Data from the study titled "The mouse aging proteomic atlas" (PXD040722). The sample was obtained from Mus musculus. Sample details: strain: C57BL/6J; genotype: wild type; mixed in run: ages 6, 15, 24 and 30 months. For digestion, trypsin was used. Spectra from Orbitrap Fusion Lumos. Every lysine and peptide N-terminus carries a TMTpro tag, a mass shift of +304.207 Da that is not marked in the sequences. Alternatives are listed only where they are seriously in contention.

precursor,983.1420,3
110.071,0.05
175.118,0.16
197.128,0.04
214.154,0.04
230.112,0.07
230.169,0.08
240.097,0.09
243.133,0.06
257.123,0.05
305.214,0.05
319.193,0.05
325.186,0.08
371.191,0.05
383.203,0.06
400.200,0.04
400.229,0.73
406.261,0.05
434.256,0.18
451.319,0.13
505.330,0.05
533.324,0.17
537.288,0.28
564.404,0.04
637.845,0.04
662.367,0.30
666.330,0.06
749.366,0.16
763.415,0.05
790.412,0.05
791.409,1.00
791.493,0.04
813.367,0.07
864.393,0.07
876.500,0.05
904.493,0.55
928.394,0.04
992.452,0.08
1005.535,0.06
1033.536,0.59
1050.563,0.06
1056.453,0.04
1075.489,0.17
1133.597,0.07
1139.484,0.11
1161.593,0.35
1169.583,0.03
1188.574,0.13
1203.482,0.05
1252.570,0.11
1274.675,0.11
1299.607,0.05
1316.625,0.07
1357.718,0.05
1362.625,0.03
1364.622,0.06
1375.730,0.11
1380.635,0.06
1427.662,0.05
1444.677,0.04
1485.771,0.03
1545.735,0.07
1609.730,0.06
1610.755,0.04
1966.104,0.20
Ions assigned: 175.118 -> y1 +R, 400.229 -> y3 +PQ, 537.288 -> y4 +H, 666.330 -> y5 +E, 813.367 -> y6 +M(ox), 928.394 -> y7 +D, 1056.453 -> y8 +Q, 1203.482 -> y9 +M(ox), 434.256 -> b1 +E, 533.324 -> b2 +V, 662.367 -> b3 +E, 791.409 -> b4 +E, 904.493 -> b5 +L, 1033.536 -> b6 +E, 1161.593 -> b7 +Q, 1274.675 -> b8 +L, 1375.730 -> b9 +T, 383.203 -> y3-NH3, 749.366 -> y6-CH4SO, 864.393 -> y7-CH4SO, 992.452 -> y8-CH4SO, 1139.484 -> y9-CH4SO, 1252.570 -> y10-CH4SO, 1380.635 -> y11-CH4SO, 1609.730 -> y13-CH4SO, 1357.718 -> b9-H2O, 1485.771 -> b10-H2O, 406.261 -> a1, 505.330 -> a2, 763.415 -> a4, 876.500 -> a5, 1005.535 -> a6, 1133.597 -> a7, 230.112 -> TQ internal, 243.133 -> EL internal, 257.123 -> QQ internal, 371.191 -> LEQ internal, 110.071 -> imm H, 305.214 -> tag ion
Proposed peptide: EVEELEQLTQQLM(ox)QDM(ox)EHPQR 99%
Mods: oxidation on M13 and oxidation on M16
Chemical formula: C116[13C]7H200N32[15N]2O45S2
Theoretical neutral mass: 2946.4024 Da
Precursor error: +0.6 ppm
Share of listed intensity explained: 78%
Bonds covered: 17 of 20
From protein: Zyxin (Zyx, Q62523)
Species: Mus musculus
Stretches of unproven order: Q10-L12, P19-Q20